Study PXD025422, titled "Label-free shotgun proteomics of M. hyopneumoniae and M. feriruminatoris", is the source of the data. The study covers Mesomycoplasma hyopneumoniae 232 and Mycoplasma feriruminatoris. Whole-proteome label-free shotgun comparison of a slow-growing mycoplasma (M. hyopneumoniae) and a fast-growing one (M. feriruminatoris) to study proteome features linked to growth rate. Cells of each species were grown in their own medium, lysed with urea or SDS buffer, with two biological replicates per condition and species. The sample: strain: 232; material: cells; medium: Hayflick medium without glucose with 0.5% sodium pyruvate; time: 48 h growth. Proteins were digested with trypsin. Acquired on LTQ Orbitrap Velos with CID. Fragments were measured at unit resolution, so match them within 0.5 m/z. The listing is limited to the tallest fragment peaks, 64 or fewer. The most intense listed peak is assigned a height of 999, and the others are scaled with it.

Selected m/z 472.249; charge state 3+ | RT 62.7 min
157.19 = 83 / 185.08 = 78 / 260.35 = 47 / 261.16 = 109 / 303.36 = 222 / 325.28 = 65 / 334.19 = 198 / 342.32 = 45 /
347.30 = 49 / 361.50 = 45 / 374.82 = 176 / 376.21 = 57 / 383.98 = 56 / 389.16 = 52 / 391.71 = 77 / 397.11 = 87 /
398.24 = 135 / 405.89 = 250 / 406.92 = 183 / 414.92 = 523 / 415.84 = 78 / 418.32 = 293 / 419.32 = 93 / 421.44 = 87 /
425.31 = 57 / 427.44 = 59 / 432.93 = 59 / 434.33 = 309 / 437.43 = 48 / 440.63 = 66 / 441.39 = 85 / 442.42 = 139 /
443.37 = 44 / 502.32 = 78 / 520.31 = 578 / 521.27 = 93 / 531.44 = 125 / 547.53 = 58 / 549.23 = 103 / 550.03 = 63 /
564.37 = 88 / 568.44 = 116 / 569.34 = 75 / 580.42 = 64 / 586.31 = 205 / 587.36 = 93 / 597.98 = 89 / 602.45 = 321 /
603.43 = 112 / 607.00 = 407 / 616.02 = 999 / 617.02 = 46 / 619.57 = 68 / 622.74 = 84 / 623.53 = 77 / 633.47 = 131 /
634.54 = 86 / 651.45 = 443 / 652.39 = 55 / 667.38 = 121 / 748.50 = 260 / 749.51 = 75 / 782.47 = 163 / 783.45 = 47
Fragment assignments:
261.16  y2 +NK
376.21  y3 +D
520.31  y5 +GS
667.38  y6 +F
334.19  y6²⁺
782.47  y7 +D
391.71  y7²⁺
616.02  y11²⁺
421.44  b4
633.47  b6 +VI
748.50  b7 +D
374.82  b7²⁺
607.00  y11-H2O²⁺
157.19  a2
521.27  y5 M+1
749.51  b7 M+1
783.45  y7 M+1
Proposed sequence: AIVHVIDFGSDNK
Chance of being right: 0.99
Mods: none
Formula: C63H99N17O20
Theoretical neutral mass: 1413.7252 Da
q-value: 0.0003
Order taken from the database: A1-I2, V3-H4, V5-I6, G9-S10, N12-K13